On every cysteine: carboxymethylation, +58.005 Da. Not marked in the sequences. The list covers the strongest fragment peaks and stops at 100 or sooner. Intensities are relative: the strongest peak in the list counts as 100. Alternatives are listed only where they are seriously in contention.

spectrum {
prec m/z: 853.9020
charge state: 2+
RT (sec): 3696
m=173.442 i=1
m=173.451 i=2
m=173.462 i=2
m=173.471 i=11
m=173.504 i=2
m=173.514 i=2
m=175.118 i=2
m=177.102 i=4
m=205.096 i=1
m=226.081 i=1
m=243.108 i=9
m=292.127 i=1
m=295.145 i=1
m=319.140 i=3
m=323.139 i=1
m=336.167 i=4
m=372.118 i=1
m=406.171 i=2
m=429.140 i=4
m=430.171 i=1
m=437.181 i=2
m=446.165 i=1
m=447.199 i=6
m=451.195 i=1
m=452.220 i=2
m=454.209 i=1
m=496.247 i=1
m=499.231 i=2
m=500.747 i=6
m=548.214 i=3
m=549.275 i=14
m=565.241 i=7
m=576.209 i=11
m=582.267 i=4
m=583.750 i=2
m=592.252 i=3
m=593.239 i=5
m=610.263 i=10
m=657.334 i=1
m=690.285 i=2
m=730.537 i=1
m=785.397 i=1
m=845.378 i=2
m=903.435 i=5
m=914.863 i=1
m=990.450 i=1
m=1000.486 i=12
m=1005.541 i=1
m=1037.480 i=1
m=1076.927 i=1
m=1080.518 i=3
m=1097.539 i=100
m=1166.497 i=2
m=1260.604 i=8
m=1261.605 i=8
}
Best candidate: GFNQYPPPTLANACR
Posterior probability: 0.99
Modifications: only the fixed ones; Elemental formula: C75H111N21O23S; Monoisotopic mass: 1705.7882 Da; Error: +0.7 ppm; Explained intensity: 73%; Bond coverage: 8 of 14; Precursor neutral mass: 1705.789 Da
Fragment matches:
y1: 175.118
a2: 177.102
b2: 205.096
internal-NQ: 243.108
internal-QY: 292.127
b3: 319.140
internal-NQY: 406.171
b4-17: 430.171
b4: 447.199
y8^2: 452.220
y9^2: 500.747
y10^2: 549.275
a5: 582.267
y5: 592.252
b5-17: 593.239
b5: 610.263
b6-17: 690.285
y8: 903.435
y9: 1000.486
y10-17: 1080.518
y10: 1097.539
y11: 1260.604
y11 iso1: 1261.605

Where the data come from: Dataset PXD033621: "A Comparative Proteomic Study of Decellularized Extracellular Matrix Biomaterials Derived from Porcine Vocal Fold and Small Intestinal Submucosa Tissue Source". The biological source of the sample is Sus scrofa. Sample details: material: small intestinal submucosa; treatment: decellularized (commercial). Digest: trypsin. The spectra were recorded on Orbitrap Fusion.